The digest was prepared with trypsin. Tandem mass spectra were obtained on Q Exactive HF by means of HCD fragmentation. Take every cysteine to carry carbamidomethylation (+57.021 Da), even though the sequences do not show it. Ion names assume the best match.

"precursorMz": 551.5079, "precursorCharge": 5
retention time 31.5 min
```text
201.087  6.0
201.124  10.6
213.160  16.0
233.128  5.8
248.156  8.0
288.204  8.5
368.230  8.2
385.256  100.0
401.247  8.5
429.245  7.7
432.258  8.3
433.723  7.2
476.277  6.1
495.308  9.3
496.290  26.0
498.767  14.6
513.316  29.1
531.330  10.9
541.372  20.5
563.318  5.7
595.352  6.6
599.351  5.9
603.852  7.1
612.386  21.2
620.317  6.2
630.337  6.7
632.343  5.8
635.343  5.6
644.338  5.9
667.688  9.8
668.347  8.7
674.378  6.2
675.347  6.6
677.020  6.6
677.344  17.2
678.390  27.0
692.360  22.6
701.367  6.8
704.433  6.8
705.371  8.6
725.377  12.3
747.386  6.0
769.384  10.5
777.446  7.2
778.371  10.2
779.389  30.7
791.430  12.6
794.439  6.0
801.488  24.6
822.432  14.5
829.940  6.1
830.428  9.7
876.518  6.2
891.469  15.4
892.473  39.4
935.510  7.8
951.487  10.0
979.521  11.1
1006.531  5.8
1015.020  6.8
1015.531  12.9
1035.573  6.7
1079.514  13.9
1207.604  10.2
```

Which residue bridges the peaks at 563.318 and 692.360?
The observed gap, 129.042, agrees with the residue mass of glutamate (E), 129.043.

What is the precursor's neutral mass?
Applying (m/z − 1.00728) × 5 yields 2752.503 Da.

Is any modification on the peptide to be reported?
No, nothing to report.

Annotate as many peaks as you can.
y_2 +LR 288.204; y_3 +P 385.256; y_4 +Q 513.316; y_5 +V 612.386; b_5 563.318; b_6 +E 692.360; b_7 +V 791.430; b_9 +CQ 1079.514; b_10 +K 1207.604; b_12²⁺ +PP 701.367; b_14²⁺ +KE 829.940; b_18²⁺ 1015.020; b_18³⁺ 677.020; y_3-NH3 368.230; y_4-H2O 495.308; y_4-NH3 496.290; y_5-NH3 595.352; y_11-H2O²⁺ 603.852; b_6-NH3 675.347; b_18²⁺ iso1 1015.531

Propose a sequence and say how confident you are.
  KLSYAEVCQKPPKEPSSVLVQPLR, confident